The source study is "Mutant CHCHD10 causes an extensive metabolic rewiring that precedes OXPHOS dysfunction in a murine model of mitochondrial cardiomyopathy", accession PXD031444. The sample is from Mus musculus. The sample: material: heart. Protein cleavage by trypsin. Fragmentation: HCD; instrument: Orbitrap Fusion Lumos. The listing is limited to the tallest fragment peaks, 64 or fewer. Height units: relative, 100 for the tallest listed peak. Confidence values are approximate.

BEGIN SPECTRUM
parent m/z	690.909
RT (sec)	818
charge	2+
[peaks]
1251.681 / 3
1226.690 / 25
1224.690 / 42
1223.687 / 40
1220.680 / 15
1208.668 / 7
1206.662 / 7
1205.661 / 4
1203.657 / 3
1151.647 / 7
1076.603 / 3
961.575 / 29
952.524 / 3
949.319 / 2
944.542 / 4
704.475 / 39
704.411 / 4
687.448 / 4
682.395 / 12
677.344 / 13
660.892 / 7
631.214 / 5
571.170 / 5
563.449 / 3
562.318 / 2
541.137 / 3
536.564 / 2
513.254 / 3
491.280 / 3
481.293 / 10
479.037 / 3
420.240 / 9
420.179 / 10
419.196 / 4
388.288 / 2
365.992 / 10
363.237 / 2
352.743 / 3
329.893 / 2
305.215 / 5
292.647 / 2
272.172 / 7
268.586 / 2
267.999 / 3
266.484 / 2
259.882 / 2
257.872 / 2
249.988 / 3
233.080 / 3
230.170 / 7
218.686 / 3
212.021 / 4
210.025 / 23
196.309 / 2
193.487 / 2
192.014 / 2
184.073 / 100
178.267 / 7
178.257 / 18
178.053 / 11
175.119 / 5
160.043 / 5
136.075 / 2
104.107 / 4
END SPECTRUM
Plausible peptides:
1. (+304.21)-DAADK(+304.21)PR | 0.99
Matched intensity: 25%
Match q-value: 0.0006
From protein: Chromobox protein homolog 3 (Cbx3, P23198)
Taxon: Mus musculus
Order taken from the database: none
Interpreted peaks: 704.475 [y3+] | 961.575 [y6+] | 677.344 [b4+] | 682.395 [precursor-NH3++] | 481.293 [y6++] | 420.240 [b1+] | 272.172 [y2+] | 175.119 [y1+] | 305.215 [tag ion] | 944.542 [y6-NH3+] | 687.448 [y3-NH3+] | 491.280 [b2+] | 562.318 [b3+]